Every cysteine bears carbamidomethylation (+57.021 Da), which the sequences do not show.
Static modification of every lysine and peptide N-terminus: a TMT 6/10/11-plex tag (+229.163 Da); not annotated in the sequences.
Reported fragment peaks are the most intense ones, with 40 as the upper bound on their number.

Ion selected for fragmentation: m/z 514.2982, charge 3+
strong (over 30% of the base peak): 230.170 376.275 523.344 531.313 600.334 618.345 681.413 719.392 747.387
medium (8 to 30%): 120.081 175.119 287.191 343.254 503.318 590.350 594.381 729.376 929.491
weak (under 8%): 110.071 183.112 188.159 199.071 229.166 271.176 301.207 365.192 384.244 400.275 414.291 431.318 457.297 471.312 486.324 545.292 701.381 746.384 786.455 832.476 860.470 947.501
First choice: GPFSEISAFK (near certain)
Chemical formula: C67[13C]8H115N13[15N]2O19
Monoisotopic mass: 1539.8703 Da
Precursor error: +1.6 ppm
Backbone bonds with an ion: 9 of 9
Order taken from the database: none
Peak annotations: 120.081 (imm. F) | 230.170 (intact tag) | 287.191 (b_1) | 376.275 (y_1) | 384.244 (b_2) | 503.318 (a_3) | 523.344 (y_2) | 531.313 (b_3) | 590.350 (a_4) | 594.381 (y_3) | 600.334 (b_4-H2O) | 618.345 (b_4) | 681.413 (y_4) | 719.392 (a_5) | 729.376 (b_5-H2O) | 747.387 (b_5) | 832.476 (a_6) | 860.470 (b_6) | 929.491 (b_7-H2O) | 947.501 (b_7)

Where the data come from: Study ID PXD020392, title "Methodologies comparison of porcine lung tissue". Sample source (organism): Sus scrofa domesticus. Sample details: material: lung tissue; tmt mix: control and hydrogen sulfide inhalation lung samples; fraction: fraction 4. The protein sample was treated with trypsin for digestion. Setup: Orbitrap Fusion Lumos, HCD.